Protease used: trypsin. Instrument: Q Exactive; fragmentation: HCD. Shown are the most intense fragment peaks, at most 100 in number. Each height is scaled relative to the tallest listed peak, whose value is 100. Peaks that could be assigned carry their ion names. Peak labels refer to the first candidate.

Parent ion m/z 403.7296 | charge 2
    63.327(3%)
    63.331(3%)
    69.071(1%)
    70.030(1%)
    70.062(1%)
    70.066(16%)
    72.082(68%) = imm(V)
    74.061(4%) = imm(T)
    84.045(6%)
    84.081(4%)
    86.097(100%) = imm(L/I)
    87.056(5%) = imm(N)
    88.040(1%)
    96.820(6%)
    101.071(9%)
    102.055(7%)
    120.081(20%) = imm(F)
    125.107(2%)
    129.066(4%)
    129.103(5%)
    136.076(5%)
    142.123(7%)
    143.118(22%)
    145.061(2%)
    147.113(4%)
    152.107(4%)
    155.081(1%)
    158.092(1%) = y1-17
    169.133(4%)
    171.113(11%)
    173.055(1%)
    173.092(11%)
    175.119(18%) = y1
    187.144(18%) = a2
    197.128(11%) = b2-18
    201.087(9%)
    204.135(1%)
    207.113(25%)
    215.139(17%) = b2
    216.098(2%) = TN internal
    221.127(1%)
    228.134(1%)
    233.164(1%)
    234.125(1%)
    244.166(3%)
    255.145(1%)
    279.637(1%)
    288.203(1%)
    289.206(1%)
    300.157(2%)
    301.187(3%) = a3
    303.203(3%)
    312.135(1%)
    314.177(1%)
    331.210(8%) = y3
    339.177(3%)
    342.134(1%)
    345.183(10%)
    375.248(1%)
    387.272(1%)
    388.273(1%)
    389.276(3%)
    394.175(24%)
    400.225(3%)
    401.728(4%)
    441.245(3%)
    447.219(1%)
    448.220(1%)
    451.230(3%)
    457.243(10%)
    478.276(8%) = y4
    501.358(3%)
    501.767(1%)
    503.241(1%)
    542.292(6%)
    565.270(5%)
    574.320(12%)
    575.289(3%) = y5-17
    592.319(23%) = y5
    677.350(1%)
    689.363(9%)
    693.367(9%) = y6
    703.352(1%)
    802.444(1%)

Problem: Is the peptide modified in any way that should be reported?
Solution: No, there is none to report.

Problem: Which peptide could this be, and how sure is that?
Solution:
- LTNFGVR (prob. 99%)

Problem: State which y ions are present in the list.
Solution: y1, y3, y4, y5 and y6.